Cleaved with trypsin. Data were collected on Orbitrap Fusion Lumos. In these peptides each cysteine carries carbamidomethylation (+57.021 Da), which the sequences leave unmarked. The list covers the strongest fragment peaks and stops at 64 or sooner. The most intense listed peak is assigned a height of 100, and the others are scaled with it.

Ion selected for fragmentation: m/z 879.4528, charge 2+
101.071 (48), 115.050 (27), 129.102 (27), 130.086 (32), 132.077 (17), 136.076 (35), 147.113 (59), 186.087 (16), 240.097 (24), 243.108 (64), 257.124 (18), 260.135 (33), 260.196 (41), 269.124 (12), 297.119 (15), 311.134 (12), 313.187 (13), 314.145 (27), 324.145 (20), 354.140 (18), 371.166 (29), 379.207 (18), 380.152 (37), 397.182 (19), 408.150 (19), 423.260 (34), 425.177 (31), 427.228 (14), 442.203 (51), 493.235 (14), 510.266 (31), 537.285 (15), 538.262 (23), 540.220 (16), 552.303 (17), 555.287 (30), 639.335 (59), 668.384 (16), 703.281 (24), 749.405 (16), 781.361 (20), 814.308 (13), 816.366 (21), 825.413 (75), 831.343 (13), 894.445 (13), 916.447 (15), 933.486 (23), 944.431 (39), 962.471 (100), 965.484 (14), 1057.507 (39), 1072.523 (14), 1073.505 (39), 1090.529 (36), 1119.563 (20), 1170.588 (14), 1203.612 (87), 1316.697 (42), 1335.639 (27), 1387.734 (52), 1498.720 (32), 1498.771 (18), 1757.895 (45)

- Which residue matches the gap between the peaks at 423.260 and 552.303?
  The separation is 129.043, consistent with glutamate (E) at residue mass 129.043.

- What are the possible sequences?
  - GGQQALLQHWSEYIK - high, 99%

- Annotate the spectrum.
  - Q immonium, 101.071
- b2, 115.050
- y1-H2O, 129.102
- y1-NH3, 130.086
- Y immonium, 136.076
- y1, 147.113
- internal GQ, 186.087
- b3, 243.108
- internal QQ, 257.124
- y2, 260.196
- internal QAL, 313.187
- internal GQQ, 314.145
- internal HW, 324.145
- b4-NH3, 354.140
- b4, 371.166
- internal LQH, 379.207
- y3, 423.260
- b5-NH3, 425.177
- b5, 442.203
- b6-NH3, 538.262
- internal HWSE, 540.220
- y4, 552.303
- b6, 555.287
- y5, 639.335
- y6, 825.413
- b9, 933.486
- y7, 962.471
- y8-H2O, 1072.523
- y8-NH3, 1073.505
- y8, 1090.529
- b10, 1119.563
- y9, 1203.612
- y10, 1316.697
- b12, 1335.639
- y11, 1387.734
- y12-NH3, 1498.771
- precursor, 1757.895

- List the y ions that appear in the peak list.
  y1, y2, y3, y4, y5, y6, y7, y8, y9, y10 and y11.